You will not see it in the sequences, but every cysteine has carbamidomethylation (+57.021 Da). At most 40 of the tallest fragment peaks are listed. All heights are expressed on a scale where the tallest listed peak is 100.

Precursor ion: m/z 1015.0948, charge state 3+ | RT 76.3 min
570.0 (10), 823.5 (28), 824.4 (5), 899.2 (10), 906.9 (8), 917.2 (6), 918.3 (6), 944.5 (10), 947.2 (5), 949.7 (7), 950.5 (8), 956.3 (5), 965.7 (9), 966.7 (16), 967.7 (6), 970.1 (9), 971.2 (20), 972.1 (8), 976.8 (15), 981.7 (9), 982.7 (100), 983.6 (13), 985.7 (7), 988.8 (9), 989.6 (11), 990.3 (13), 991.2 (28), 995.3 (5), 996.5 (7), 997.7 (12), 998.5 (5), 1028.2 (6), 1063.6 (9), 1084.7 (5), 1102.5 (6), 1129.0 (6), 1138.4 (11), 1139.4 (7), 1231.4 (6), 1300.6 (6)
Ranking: {"TPQSLEMMAIES[+79.9663]PPPSEPAAAECQS[+79.9663]PK": "85%"}
Modifications: phosphorylation on S12 and phosphorylation on S25
Calculated mass: 3042.2463 Da
Backbone bonds with an ion: 9 of 26
Source protein: Caskin-1 (Caskin1, Q6P9K8)
Protein positions: 626-652
Residues whose order the peaks leave open: T1-M7, P13-E17, P18-A19, A21-K27
Peak annotations:
570.0 10 y10++
823.5 28 y15++
824.4 5 ?
899.2 10 y7
906.9 8 y16++
917.2 6 ?
918.3 6 b8
944.5 10 b17-H2O++
947.2 5 ?
949.7 7 ?
950.5 8 ?
956.3 5 ?
965.7 9 ?
966.7 16 ?
967.7 6 ?
970.1 9 y8
971.2 20 y17++ or b9-H2O
972.1 8 ?
976.8 15 ?
981.7 9 ?
982.7 100 precursor-H3PO4+++
983.6 13 ?
985.7 7 ?
988.8 9 b19-H3PO4++
989.6 11 b9
990.3 13 ?
991.2 28 ?
995.3 5 ?
996.5 7 ?
997.7 12 ?
998.5 5 ?
1028.2 6 ?
1063.6 9 y19++
1084.7 5 ?
1102.5 6 b10
1129.0 6 y20++
1138.4 11 y10
1139.4 7 y10 isotope
1231.4 6 b11
1300.6 6 b12-H3PO4

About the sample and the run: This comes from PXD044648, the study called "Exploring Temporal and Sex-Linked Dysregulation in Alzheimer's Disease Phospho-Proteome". Taxonomy: Mus musculus. Conditions of this sample: material: hippocampus; time: 9 months of age; extract: TiO2-enriched phosphopeptides. Cleaved with trypsin. Instrument: LTQ Orbitrap Elite, CID. Fragments were measured at unit resolution, so match them within 0.5 m/z.